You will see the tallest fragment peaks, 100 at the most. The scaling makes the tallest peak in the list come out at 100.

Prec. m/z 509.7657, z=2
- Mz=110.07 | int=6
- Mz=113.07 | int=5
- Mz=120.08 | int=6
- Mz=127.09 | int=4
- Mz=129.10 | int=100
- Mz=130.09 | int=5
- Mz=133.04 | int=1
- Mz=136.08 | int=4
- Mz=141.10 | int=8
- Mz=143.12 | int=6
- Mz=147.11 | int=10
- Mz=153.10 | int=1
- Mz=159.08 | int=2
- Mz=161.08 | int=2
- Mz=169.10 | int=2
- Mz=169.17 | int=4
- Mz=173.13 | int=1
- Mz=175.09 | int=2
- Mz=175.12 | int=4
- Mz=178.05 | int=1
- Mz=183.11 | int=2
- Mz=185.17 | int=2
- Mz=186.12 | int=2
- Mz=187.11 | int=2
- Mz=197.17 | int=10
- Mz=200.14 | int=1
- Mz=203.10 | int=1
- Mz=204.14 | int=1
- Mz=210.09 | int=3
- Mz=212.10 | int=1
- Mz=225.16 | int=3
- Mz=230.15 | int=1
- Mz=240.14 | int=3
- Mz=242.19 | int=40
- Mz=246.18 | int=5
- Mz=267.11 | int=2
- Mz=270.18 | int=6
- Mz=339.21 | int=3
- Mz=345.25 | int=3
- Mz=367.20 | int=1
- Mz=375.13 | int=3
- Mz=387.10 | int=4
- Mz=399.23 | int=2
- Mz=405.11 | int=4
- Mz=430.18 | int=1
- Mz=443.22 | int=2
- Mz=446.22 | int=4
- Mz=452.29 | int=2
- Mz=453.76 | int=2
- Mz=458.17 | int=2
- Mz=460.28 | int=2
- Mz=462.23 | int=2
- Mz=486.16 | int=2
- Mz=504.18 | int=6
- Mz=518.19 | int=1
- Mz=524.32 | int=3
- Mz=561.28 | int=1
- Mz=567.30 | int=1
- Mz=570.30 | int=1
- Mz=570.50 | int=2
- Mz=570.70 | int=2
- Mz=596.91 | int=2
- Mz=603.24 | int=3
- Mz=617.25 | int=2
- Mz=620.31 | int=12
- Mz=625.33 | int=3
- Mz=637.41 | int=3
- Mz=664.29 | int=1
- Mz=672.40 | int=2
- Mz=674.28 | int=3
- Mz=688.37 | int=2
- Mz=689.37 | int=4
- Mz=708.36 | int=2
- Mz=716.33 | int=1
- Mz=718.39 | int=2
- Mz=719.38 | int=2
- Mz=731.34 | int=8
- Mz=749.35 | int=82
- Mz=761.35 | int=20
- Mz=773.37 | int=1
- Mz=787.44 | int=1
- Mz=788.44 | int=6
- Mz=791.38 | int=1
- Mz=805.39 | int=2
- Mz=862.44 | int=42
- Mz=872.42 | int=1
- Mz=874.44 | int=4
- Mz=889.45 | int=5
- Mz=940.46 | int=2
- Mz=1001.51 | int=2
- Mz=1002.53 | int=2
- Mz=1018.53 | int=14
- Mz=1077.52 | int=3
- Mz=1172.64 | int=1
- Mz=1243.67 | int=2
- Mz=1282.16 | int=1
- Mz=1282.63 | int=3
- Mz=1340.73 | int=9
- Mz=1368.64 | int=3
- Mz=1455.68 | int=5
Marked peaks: y1 (147.11); y2 (246.18); y3 (345.25); y4 (460.28); y5 (620.31); y6 (749.35); y7 (862.44); b2 (270.18); b3 (399.23); b7 (872.42); y1-NH3 (130.09); y6-H2O (731.34); a1 (129.10); a2 (242.19); parent (1018.53); internal-C[Carbamidomethyl]DV (375.13); internal-EC[Carbamidomethyl]D-H2O (387.10); internal-EC[Carbamidomethyl]D (405.11); internal-EC[Carbamidomethyl]DV (504.18); internal-IEC[Carbamidomethyl]D (518.19); C(cam) immonium (133.04)
Proposed peptides:
- [Carbamidomethyl]-VIEC[Carbamidomethyl]DVVK 0.85
Elemental formula: C43H75N11O15S; Theoretical neutral mass: 1017.5165 Da; Precursor error: +0.4 ppm; Explained intensity: 61%; Backbone bonds with an ion: 7 of 7; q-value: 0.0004; Taxon: Homo sapiens; Neutral mass: 1017.517 Da; Order not shown by the fragments: none

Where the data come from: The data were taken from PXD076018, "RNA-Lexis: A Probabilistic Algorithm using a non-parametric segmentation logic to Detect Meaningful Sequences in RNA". Taxonomy: Homo sapiens. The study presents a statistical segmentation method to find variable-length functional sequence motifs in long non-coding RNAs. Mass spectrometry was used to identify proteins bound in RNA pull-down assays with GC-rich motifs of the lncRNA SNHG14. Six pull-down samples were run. Digestion protease: trypsin. Instrument for these spectra: Orbitrap Exploris 480. Processing: isotope clusters collapsed and converted to charge 1; other peaks left as measured.